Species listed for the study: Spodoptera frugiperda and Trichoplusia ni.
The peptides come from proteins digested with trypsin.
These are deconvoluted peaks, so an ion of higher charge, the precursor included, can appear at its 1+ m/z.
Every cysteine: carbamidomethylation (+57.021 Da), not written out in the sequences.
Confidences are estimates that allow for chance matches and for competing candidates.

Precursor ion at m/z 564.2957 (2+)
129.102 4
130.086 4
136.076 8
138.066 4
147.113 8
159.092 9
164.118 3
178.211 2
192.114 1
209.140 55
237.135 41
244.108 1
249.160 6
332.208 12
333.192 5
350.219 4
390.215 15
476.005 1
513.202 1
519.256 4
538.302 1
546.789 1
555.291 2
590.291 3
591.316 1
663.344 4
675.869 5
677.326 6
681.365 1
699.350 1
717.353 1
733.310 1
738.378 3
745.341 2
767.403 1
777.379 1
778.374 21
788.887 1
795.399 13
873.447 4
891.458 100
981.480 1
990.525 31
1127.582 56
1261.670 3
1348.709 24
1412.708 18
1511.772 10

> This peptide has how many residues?
Residues: 10.

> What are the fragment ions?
{"y8": 891.458, "precursor": 1127.582, "a2": 209.140, "b2": 237.135, "y9": 990.525, "y7": 778.374, "y3": 390.215, "b8": 795.399, "b3-H2O": 332.208, "imm W": 159.092, "y1": 147.113, "y6": 677.326, "y2": 333.192, "y1-NH3": 130.086, "y1-H2O": 129.102, "y4": 519.256, "b3": 350.219, "y8-H2O": 873.447, "y5": 590.291, "b7": 738.378, "precursor-H2O^2": 555.291, "a8": 767.403, "b9": 981.480, "GW internal": 244.108, "b5": 538.302}

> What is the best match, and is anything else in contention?
HVLTSAEGWK (confidence 0.99)

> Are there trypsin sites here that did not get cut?
Missed sites: 0.

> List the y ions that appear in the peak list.
y1, y2, y3, y4, y5, y6, y7, y8 and y9.

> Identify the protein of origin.
SFRICE_001295 (SFRICE_001295, A0A2H1V996, Spodoptera frugiperda), residues 1083 to 1092; it is shared, with other genes numbering 2.